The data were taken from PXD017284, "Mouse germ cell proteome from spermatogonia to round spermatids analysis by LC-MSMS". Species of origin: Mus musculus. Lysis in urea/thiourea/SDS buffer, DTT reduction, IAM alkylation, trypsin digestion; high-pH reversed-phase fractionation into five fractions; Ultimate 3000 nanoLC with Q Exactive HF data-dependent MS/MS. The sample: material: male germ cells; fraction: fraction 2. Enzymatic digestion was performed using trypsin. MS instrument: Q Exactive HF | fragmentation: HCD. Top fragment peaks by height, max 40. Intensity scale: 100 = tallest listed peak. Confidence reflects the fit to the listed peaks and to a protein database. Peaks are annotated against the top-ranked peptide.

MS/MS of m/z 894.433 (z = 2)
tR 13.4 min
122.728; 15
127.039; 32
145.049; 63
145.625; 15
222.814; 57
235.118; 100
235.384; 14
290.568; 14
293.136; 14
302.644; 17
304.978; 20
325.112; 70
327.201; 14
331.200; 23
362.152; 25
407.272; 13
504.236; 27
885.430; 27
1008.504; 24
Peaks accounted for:
- 331.200: y3
- 1008.504: y10
- 235.118: b2
- 885.430: precursor-H2O^2+
Leading candidate: HPASAQSTPSSTPHASPK
Match probability: 60%
Alternative assignments: none